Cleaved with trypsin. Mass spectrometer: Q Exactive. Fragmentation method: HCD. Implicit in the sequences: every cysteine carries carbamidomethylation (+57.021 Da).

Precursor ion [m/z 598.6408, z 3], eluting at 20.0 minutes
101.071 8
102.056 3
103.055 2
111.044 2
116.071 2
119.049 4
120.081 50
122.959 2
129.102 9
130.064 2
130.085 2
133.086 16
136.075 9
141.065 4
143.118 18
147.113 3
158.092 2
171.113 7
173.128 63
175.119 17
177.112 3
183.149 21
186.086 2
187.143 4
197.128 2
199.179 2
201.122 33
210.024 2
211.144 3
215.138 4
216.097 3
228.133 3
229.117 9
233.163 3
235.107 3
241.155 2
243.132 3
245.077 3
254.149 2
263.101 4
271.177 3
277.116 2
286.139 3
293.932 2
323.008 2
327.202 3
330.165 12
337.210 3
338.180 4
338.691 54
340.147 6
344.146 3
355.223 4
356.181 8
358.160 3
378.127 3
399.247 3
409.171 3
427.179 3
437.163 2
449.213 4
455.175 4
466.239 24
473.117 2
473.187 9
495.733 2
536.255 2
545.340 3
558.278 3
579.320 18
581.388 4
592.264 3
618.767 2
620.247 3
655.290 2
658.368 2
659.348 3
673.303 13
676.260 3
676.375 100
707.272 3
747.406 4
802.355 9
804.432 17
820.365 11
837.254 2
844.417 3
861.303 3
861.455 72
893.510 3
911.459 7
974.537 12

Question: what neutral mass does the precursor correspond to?
1792.901 Da. Working: subtract the proton mass 1.00728 from the m/z, then multiply by 3.

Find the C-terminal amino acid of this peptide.
Arginine, R.

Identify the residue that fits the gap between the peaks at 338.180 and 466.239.
Observed difference: 128.059. Matching residue: glutamine (Q). Residue mass: 128.059.

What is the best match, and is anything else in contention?
1. TVELDDFLGGAPIQYR (very strong)

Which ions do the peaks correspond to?
676.38 is y5, 861.46 is y8, 173.13 is a2, 338.69 is y5^2+, 120.08 is imm(F), 201.12 is b2, 466.24 is y3, 183.15 is int PI-CO, 579.32 is y4, 143.12 is int LG-CO, 804.43 is y7, 175.12 is y1, 673.30 is b6, 974.54 is y9, 330.17 is b3, 820.37 is b7, 473.19 is int ELDD, 136.08 is imm(Y), 802.36 is b7-H2O, 229.12 is int VE, 101.07 is imm(Q), 171.11 is int LG, 340.15 is int ELD-H2O, 338.18 is y2, 747.41 is y6, 215.14 is int EL-CO, 449.21 is y3-NH3, 263.10 is int DF, 243.13 is int EL, 344.15 is int LDD, 211.14 is int PI, 358.16 is int ELD, 228.13 is int LGG, 659.35 is y5-NH3, 102.06 is imm(E), 378.13 is int DDF, 558.28 is b5, 844.42 is y8-NH3, 235.11 is int DF-CO, 655.29 is b6-H2O, 158.09 is y1-NH3, 186.09 is int GGA